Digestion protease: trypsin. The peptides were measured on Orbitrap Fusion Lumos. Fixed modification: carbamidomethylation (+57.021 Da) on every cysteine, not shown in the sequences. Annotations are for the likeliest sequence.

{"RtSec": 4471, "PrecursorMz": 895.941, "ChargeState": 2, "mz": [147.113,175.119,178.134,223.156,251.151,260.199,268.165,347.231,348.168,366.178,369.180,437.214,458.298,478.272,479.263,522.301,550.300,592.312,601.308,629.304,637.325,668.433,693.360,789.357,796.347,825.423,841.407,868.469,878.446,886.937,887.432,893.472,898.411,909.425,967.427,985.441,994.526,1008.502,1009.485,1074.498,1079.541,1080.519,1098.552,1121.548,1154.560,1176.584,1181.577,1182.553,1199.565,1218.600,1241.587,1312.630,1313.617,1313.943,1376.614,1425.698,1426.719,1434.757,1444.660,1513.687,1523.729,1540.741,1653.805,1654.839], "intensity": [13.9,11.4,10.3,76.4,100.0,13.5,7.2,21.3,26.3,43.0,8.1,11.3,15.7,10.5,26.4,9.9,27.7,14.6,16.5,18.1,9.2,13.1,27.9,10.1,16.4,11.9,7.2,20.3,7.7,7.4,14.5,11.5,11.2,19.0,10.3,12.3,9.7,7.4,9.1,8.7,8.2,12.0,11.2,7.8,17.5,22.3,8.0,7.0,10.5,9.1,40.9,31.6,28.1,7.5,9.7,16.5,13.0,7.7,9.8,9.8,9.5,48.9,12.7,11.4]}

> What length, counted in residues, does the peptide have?
It contains 16 residues.

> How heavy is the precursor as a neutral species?
First m/z − 1.00728, then × 2: 1789.867 Da.

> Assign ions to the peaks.
147.11 y1 +K | 260.20 y2 +L | 347.23 y3 +S | 478.27 y4 +M | 592.31 y5 +N | 693.36 y6 +T | 893.47 y8 +SI | 994.53 y9 +T | 1154.56 y10 +C | 1241.59 y11 +S | 1312.63 y12 +A | 1425.70 y13 +L | 1540.74 y14 +D | 1653.81 y15 +L | 251.15 b2 +HL | 366.18 b3 +D | 479.26 b4 +L | 550.30 b5 +A | 637.33 b6 +S | 898.41 b8 +CT | 985.44 b9 +S | 1199.57 b11 +IT | 1313.62 b12 +N | 1444.66 b13 +M | 1523.73 y14-NH3 | 348.17 b3-H2O | 967.43 b9-H2O | 1080.52 b10-H2O | 1181.58 b11-H2O | 1513.69 b14-H2O | 223.16 a2 | 522.30 a5 | 886.94 parent-H2O++ | 887.43 parent-NH3++

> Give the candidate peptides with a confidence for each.
HLDLASCTSITNMSLK (confidence 0.99)

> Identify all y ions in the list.
y1, y2, y3, y4, y5, y6, y8, y9, y10, y11, y12, y13, y14 and y15.

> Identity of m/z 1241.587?
m/z 1241.587 is assigned as y11, that is, the last 11 residues (SCTSITNMSLK), charge 1+.

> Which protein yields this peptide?
F-box/LRR-repeat protein 20 (FBXL20, Q96IG2), residues 147 to 162.

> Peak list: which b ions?
b2, b3, b4, b5, b6, b8, b9, b11, b12 and b13.